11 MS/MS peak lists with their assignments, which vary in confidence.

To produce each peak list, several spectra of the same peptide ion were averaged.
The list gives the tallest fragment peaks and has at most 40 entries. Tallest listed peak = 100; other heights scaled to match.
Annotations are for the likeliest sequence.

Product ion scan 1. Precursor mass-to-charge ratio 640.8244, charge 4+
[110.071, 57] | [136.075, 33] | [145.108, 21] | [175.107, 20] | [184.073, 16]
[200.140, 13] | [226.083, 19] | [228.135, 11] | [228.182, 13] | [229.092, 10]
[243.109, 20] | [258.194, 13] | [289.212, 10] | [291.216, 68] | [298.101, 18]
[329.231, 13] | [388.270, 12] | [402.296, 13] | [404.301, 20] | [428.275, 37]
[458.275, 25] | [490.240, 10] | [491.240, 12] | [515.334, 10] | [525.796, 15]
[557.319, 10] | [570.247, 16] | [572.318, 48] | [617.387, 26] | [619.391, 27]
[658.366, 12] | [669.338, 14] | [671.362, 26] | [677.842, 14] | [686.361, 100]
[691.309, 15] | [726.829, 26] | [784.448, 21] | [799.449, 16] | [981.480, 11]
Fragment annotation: imm. H 110.071; tag ion 145.108; internal-NI-CO 200.140; internal-NI 228.135; internal-NN 229.092; internal-NQ 243.109; b1 258.194; y1 291.216; b2 329.231; y2 428.275; b3 458.275; y3 557.319; b4 572.318; a5 658.366; b5-NH3 669.338; y4 671.362; b5 686.361; y5 784.448; b6 799.449
Potential peptides:
1) (+144.10)-IAENNINQLNNS(+79.97)NLLNEHK(+144.10) [0.99]
Mods: an iTRAQ 4-plex tag on the N-terminus, phosphorylation on S12 and an iTRAQ 4-plex tag on K19

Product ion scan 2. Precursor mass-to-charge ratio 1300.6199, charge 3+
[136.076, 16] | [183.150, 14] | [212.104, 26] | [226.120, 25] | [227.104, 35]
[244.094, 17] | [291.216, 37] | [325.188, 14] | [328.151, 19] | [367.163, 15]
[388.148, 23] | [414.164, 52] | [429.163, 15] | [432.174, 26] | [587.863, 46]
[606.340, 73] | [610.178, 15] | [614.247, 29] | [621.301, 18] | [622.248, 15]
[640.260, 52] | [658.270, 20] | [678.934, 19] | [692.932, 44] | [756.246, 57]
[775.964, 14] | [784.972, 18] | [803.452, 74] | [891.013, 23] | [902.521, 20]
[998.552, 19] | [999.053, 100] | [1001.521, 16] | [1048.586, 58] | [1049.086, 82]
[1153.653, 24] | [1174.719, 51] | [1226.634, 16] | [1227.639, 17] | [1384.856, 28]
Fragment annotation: internal-NP 212.104; internal-PE 227.104; y2-H2O 244.094; internal-PET 328.151; internal-PDTD 429.163; y4-H3PO4 432.174; b7^2 587.863; internal-PETS(+79.97)D 610.178; y6-H3PO4 658.270; b9^2 692.932; y6 756.246; b11-H2O^2 775.964; b11^2 784.972; b5 803.452; b13^2 891.013; b6 902.521; b15^2 999.053; b16^2 1048.586; b16^2 iso1 1049.086; b18^2 1153.653; b7 1174.719; b9 1384.856
Potential peptides:
1) (+144.10)-K(+144.10)SPSDVK(+144.10)PLPSPDTDVPLS(+79.97)SVEIENPETS(+79.97)DQ [0.35]
2) (+144.10)-K(+144.10)SPSDVK(+144.10)PLPSPDTDVPLSS(+79.97)VEIENPETS(+79.97)DQ [0.30]
3) (+144.10)-K(+144.10)SPSDVK(+144.10)PLPSPDTDVPLS(+79.97)SVEIENPET(+79.97)SDQ [0.10]
4) (+144.10)-K(+144.10)SPSDVK(+144.10)PLPSPDTDVPLSS(+79.97)VEIENPET(+79.97)SDQ [0.10]
The doubt is over which residue is modified.

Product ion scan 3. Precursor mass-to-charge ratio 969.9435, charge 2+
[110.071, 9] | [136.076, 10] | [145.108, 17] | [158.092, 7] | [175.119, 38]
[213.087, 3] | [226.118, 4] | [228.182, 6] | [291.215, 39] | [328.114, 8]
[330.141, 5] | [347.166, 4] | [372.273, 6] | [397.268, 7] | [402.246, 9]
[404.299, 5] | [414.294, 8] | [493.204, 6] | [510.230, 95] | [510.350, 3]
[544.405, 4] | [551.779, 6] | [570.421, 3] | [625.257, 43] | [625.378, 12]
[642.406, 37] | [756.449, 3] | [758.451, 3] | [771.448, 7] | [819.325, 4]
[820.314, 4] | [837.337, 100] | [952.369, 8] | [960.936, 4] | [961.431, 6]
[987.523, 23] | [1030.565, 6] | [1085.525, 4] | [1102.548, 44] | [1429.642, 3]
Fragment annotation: imm. Y 136.076; tag ion 145.108; y1-NH3 158.092; y1 175.119; internal-DP 213.087; internal-DDP 328.114; y3-NH3 330.141; y3 347.166; b2-NH3 397.268; b2 414.294; y4-NH3 493.204; y4 510.230; b3-NH3 510.350; b8^2 551.779; y5 625.257; b4-NH3 625.378; b4 642.406; b5 771.448; y7-H2O 819.325; y7-NH3 820.314; y7 837.337; y8 952.369; p-H2O^2 960.936; p-NH3^2 961.431; b7 987.523; b8-NH3 1085.525; b8 1102.548
Potential peptides:
1) (+144.10)-IRLDETDDPDDYGDR [0.99]
Mods: an iTRAQ 4-plex tag on the N-terminus

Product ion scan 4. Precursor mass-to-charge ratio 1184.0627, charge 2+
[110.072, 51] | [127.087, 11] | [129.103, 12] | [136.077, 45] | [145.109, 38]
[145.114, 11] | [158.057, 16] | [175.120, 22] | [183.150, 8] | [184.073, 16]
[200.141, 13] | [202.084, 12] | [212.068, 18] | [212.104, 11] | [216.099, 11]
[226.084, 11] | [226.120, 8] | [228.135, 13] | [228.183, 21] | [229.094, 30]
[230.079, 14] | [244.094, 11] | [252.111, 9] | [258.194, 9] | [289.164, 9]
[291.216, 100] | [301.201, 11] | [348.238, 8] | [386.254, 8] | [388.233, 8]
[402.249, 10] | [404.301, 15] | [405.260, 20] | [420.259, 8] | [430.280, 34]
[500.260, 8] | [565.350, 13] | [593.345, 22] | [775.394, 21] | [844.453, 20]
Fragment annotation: imm. Y 136.077; tag ion 145.109; b1 258.194; y1 291.216; y2 404.301; b3 430.280; a4 565.350; b4 593.345; y6-H3PO4 844.453
Potential peptides:
1) (+144.10)-LTAYYENTPDLPS(+79.97)NC(+57.02)IK(+144.10) [0.75]
2) (+144.10)-LTAYYENT(+79.97)PDLPSNC(+57.02)IK(+144.10) [0.10]
3) another sequence or form [0.15]
The doubt is over which residue is modified.

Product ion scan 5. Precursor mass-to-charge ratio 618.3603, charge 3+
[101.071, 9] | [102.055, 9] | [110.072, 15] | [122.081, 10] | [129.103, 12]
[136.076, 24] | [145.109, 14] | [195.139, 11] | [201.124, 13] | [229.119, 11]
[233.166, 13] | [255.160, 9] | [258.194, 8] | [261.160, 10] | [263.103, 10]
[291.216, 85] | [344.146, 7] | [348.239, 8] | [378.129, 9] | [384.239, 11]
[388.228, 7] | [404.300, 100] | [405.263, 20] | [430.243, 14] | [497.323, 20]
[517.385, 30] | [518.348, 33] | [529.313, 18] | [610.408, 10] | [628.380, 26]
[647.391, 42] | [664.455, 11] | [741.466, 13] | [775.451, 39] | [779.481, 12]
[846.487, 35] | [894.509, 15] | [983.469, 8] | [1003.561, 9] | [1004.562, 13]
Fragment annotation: imm. Q 101.071; imm. E 102.055; tag ion 145.109; internal-LD-CO 201.124; internal-LD 229.119; internal-FI-CO 233.166; b1 258.194; internal-FI 261.160; internal-DF 263.103; y1 291.216; internal-LDD 344.146; internal-DDF 378.129; y2 404.300; b2 405.263; y3 517.385; b3 518.348; b4 647.391; y4 664.455; b5 775.451; y5 779.481; b6 846.487; y6 894.509
Potential peptides:
1) (+144.10)-IFIEQALDDFIIK(+144.10) [0.99]
Mods: an iTRAQ 4-plex tag on the N-terminus and an iTRAQ 4-plex tag on K13

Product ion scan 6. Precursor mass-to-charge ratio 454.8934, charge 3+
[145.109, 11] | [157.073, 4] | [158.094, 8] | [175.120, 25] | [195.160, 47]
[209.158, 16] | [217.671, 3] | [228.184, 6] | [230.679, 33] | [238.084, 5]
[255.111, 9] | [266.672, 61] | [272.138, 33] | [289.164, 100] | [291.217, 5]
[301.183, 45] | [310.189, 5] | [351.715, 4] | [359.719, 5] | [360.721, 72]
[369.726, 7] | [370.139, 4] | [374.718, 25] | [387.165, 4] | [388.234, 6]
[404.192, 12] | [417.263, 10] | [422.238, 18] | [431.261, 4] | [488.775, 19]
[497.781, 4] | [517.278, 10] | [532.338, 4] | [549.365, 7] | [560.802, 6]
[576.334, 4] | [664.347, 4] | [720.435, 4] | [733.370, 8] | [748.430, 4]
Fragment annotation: tag ion 145.109; y1-NH3 158.094; y1 175.120; b1^2 209.158; b2^2 266.672; y2-NH3 272.138; y2 289.164; b3-H3PO4^2 301.183; b4-H3PO4^2 374.718; y3-NH3 387.165; y3 404.192; p-H3PO4^3 422.238; b5-H3PO4^2 431.261; b6-H3PO4^2 488.775; y4 517.278; b2 532.338; y5 664.347; y6-H3PO4 733.370; b4-H3PO4 748.430
Potential peptides:
1) (+144.10)-K(+144.10)DS(+79.97)FLDNR [0.99]
Mods: an iTRAQ 4-plex tag on the N-terminus, an iTRAQ 4-plex tag on K1 and phosphorylation on S3

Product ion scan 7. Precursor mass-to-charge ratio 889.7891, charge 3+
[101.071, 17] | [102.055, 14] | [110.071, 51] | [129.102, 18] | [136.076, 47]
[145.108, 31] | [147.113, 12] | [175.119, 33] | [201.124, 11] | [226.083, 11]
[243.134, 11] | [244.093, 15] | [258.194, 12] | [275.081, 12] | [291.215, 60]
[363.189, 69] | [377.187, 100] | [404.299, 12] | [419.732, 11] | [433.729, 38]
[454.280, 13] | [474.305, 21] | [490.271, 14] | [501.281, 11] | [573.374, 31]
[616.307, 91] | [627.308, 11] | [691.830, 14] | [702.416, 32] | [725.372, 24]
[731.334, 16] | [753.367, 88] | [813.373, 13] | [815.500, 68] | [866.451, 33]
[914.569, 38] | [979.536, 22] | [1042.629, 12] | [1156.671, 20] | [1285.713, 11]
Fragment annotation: imm. Q 101.071; imm. E 102.055; imm. H 110.071; tag ion 145.108; y1 175.119; internal-SL 201.124; internal-EN-H2O 226.083; internal-LE 243.134; internal-EN 244.093; b1 258.194; internal-C(+57.02)N 275.081; b5^2 377.187; b6^2 433.729; y4 474.305; b7^2 490.271; b3 501.281; y5 573.374; b4 616.307; b9^2 627.308; b10^2 691.830; y6 702.416; a5 725.372; b5 753.367; b12^2 813.373; y7 815.500; b6 866.451; y8 914.569; b7 979.536; y9 1042.629; y10 1156.671; y11 1285.713
Potential peptides:
1) (+144.10)-IENDHIIC(+57.02)NEENQVLEVSLVR [0.99]
Mods: an iTRAQ 4-plex tag on the N-terminus and carbamidomethylation on C8

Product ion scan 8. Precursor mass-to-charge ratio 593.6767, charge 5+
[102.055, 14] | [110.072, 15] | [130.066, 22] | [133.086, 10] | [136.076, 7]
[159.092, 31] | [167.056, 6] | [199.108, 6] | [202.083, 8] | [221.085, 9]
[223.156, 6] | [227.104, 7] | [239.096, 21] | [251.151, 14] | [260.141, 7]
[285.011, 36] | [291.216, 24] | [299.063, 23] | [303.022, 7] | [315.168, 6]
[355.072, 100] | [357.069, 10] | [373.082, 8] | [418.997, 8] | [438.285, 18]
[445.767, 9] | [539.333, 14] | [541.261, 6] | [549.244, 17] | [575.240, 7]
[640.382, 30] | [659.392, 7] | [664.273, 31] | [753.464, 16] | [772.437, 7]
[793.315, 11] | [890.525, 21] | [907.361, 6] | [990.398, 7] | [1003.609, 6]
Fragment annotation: imm. E 102.055; imm. H 110.072; imm. Y 136.076; imm. W 159.092; internal-EP-CO 199.108; internal-SN 202.083; internal-IH-CO 223.156; internal-EP 227.104; internal-IH 251.151; y1 291.216; internal-SNL 315.168; y2 438.285; y6^2 445.767; y3 539.333; internal-PESNL 541.261; b4-H3PO4 549.244; y4 640.382; y10^2 659.392; b5-H3PO4 664.273; y5 753.464; y12^2 772.437; b6-H3PO4 793.315; y6 890.525; b7-H3PO4 907.361; y7 1003.609
Potential peptides:
1) (+144.10)-GYS(+79.97)DDENTWEPESNLIHLTTFK(+144.10) [0.99]
Mods: an iTRAQ 4-plex tag on the N-terminus, phosphorylation on S3 and an iTRAQ 4-plex tag on K22

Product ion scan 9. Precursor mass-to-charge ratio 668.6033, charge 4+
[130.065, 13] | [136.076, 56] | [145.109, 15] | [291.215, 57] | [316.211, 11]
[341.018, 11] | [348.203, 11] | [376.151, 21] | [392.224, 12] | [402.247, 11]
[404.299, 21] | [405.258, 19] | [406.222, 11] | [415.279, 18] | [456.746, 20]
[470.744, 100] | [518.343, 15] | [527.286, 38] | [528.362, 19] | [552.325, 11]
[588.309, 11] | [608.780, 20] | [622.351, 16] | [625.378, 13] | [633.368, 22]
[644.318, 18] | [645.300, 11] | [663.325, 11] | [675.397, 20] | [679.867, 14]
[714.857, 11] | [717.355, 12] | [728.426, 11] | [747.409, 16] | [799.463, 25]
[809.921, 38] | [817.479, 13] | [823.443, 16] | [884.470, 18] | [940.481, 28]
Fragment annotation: imm. Y 136.076; tag ion 145.109; y1 291.215; internal-PYD 376.151; y2-H2O 402.247; b4^2 406.222; b5^2 470.744; b6^2 527.286; y9^2 622.351; y4 633.368; y10^2 679.867; b9^2 714.857; y5 747.409; y12^2 809.921; y6 884.470; b5 940.481
Potential peptides:
1) (+144.10)-K(+144.10)SC(+57.02)FEIPYDIFVHNNVEK(+144.10) [0.99]
Mods: an iTRAQ 4-plex tag on the N-terminus, an iTRAQ 4-plex tag on K1, carbamidomethylation on C3 and an iTRAQ 4-plex tag on K18

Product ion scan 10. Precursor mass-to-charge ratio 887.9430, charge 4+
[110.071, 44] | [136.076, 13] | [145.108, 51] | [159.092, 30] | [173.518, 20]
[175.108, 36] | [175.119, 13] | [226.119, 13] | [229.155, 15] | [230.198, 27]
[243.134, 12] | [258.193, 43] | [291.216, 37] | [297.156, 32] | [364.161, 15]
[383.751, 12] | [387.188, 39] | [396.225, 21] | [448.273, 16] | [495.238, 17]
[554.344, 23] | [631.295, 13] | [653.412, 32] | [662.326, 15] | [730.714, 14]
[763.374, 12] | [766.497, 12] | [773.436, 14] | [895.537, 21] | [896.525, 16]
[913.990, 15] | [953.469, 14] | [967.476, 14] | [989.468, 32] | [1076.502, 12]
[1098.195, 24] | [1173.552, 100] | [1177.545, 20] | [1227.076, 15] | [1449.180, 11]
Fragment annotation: imm. H 110.071; tag ion 145.108; imm. W 159.092; y1 175.119; internal-PAG 226.119; a1 230.198; internal-LE 243.134; b1 258.193; internal-PAGA 297.156; internal-PEH 364.161; internal-PAGAV 396.225; y8^2 495.238; b5 554.344; b6 653.412; y5 662.326; b20^3 730.714; y6 763.374; b7 766.497; b8 895.537; b17^2 913.990; y8 989.468; y9 1076.502; y10 1173.552
Potential peptides:
1) (+144.10)-IPAGAVLEMAVGALHHDPEHWPSPETFNPER [0.90]
Mods: an iTRAQ 4-plex tag on the N-terminus

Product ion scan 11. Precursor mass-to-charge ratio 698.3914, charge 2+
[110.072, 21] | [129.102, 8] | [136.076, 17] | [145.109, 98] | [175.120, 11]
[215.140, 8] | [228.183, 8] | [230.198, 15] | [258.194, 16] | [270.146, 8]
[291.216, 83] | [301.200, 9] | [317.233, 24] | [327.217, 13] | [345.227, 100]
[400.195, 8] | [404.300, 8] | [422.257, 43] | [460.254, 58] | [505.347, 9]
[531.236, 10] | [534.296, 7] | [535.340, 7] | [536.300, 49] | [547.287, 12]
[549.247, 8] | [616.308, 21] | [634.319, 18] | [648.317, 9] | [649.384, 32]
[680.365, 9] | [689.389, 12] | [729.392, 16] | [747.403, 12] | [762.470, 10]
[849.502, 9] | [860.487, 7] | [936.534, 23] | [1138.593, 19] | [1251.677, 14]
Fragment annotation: tag ion 145.109; a1 230.198; b1 258.194; y1 291.216; a2 317.233; b2-H2O 327.217; b2 345.227; y2 422.257; b3 460.254; y3 536.300; b4 547.287; b5-H2O 616.308; b5 634.319; y4 649.384; p-H2O^2 689.389; b6-H2O 729.392; b6 747.403; y5 762.470; y6 849.502; b7 860.487; y7 936.534; y9 1138.593
Potential peptides:
1) (+144.10)-ISDSSLLNMK(+144.10) [0.99]
Mods: an iTRAQ 4-plex tag on the N-terminus and an iTRAQ 4-plex tag on K10

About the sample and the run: The material is from Plasmodium falciparum. For these spectra the fragmentation method was HCD.